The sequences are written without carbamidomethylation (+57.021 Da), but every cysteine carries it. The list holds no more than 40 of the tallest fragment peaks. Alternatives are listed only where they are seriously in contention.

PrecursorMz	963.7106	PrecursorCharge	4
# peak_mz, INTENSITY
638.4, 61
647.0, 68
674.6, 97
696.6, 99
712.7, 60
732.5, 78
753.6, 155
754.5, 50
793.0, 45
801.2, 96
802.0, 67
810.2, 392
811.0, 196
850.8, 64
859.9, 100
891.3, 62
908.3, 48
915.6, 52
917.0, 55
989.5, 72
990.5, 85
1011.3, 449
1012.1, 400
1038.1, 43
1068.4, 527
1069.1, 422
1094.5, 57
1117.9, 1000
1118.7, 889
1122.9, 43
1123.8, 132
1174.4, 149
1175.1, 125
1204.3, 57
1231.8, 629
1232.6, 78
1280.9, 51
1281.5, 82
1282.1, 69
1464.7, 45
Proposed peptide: KELEQM[Oxidation]DVSSEVNIVNPFALEPTTLDNEDSDTKK, highly likely
Mass error: -4.5 ppm; Matched intensity: 45%; Bond coverage: 8 of 33; From protein: Excitatory amino acid transporter 3 (Slc1a1, P51906); Protein's organism: Mus musculus; Stretches of unproven order: K1-V8, S9-E11, P17-E21, P22-K34
Ion assignments: b11++ 647.0; y18+++ 674.6; b12++ 696.6; y13++ 732.5; b13++ 753.6; b14++ 810.2; b15++ 859.9; b8 989.5; y18++ 1011.3; y19++ 1068.4; y20++ 1117.9; y21++ 1174.4; y23++ 1280.9

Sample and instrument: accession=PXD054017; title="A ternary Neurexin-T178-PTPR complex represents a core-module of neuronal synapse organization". Species listed for the study: Mus musculus and Rattus norvegicus. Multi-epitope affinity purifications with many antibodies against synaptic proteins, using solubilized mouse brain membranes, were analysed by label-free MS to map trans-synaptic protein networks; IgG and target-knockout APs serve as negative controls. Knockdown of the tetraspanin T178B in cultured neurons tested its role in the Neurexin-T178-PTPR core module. Sample conditions: material: brain membrane fraction; treatment: affinity purification with anti-NRX1-3; method: Orbitrap Elite, CID top10. The sample was digested using trypsin. Fragmentation by CID. Fragment m/z values are accurate only to about 0.5.